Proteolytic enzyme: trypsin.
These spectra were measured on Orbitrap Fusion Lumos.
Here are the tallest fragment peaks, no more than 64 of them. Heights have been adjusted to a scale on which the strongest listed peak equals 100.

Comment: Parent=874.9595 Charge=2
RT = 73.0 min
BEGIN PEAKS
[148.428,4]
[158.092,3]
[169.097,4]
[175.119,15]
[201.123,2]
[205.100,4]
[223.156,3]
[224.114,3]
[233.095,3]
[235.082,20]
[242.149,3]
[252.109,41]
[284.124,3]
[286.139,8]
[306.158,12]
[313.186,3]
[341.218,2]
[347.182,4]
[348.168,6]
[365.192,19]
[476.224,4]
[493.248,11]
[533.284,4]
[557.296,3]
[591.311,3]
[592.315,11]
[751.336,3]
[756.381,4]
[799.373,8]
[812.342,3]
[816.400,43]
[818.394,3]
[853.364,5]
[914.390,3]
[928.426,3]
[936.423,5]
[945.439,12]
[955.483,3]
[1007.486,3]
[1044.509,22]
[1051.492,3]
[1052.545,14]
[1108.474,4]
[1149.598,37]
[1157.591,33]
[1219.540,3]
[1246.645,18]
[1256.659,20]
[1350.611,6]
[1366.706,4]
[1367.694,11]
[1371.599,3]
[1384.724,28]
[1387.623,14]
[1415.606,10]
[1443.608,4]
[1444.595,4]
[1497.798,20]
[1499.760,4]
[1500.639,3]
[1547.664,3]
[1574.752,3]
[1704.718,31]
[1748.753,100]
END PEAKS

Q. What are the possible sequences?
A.
1. NHLQVIVEPGELNMR	almost certain

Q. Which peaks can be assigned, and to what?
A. y1-NH3 = 158.09, y1 = 175.12, a2 = 224.11, b2-NH3 = 235.08, internal-LQ = 242.15, b2 = 252.11, internal-EPG = 284.12, y2 = 306.16, internal-LQV = 341.22, b3-H2O = 347.18, b3-NH3 = 348.17, b3 = 365.19, b4-NH3 = 476.22, b4 = 493.25, y4 = 533.28, b5 = 592.32, y7-NH3 = 799.37, y7 = 816.40, y8-NH3 = 928.43, y8 = 945.44, y9 = 1044.51, y10 = 1157.59, y11 = 1256.66, y12-H2O = 1366.71, y12-NH3 = 1367.69, y12 = 1384.72, y13 = 1497.80